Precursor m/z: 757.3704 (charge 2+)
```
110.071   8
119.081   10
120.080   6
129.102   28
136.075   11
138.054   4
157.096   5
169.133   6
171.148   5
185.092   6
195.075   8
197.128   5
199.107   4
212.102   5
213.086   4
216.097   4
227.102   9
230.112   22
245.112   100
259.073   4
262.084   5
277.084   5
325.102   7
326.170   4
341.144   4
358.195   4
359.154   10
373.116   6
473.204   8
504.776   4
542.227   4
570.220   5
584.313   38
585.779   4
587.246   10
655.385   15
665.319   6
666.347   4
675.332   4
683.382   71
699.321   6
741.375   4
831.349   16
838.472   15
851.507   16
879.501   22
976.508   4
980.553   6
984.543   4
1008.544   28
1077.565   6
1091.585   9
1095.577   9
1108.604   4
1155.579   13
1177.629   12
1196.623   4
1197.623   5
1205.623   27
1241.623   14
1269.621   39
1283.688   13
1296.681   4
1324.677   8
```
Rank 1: GQRLEVPVEM(+15.99)NPE (prob. 99%)
Mods: oxidation on M10
Molecular formula: C63H104N18O23S
Theoretical neutral mass: 1512.7242 Da
Precursor mass error: +1.3 ppm
Backbone bonds with an ion: 6 of 12
Source protein: Basal cell adhesion molecule (BCAM, P50895)
Protein positions: 189-201
Organism: Homo sapiens
Annotation:
```
110.071   8 ?
119.081   10 ?
120.080   6 ?
129.102   28 ?
136.075   11 ?
138.054   4 ?
157.096   5 ?
169.133   6 int VP-CO
171.148   5 ?
185.092   6 ?
195.075   8 ?
197.128   5 int VP
199.107   4 ?
212.102   5 int NP
213.086   4 ?
216.097   4 ?
227.102   9 y2-H2O
230.112   22 ?
245.112   100 y2
259.073   4 int EM(+15.99)-H2O
262.084   5 int M(+15.99)N
277.084   5 int EM(+15.99)
325.102   7 ?
326.170   4 int EVP
341.144   4 y3-H2O
358.195   4 ?
359.154   10 y3
373.116   6 ?
473.204   8 int PVEM(+15.99)
504.776   4 b9(2+)
542.227   4 ?
570.220   5 ?
584.313   38 b5
585.779   4 ?
587.246   10 int PVEM(+15.99)N
655.385   15 a6
665.319   6 ?
666.347   4 ?
675.332   4 b12-NH3(2+)
683.382   71 b6
699.321   6 ?
741.375   4 ?
831.349   16 y7
838.472   15 ?
851.507   16 a8
879.501   22 b8
976.508   4 ?
980.553   6 a9
984.543   4 ?
1008.544   28 b9
1077.565   6 ?
1091.585   9 b10-CH4SO
1095.577   9 ?
1108.604   4 ?
1155.579   13 b10
1177.629   12 ?
1196.623   4 ?
1197.623   5 ?
1205.623   27 b11-CH4SO
1241.623   14 a11
1269.621   39 b11
1283.688   13 ?
1296.681   4 ?
1324.677   8 ?
```

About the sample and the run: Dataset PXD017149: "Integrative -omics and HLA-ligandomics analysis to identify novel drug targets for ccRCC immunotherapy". The sample derives from Homo sapiens. HLA ligandomics of clear cell renal cell carcinoma tumors, paired non-tumor kidney tissue and benign tissues was used to find tumor-exclusive HLA-presented peptides. These were intersected with ccRCC-enriched pathway genes from transcriptomics to propose immunotherapy targets. Experimental condition: material: tumor tissue; clinical group: clear cell renal cell carcinoma; extract: HLA class II peptides (Tü39 and L243 immunoprecipitation). A protease was not used on the sample before the peptides were measured. Mass spectrometer LTQ Orbitrap, fragmentation HCD.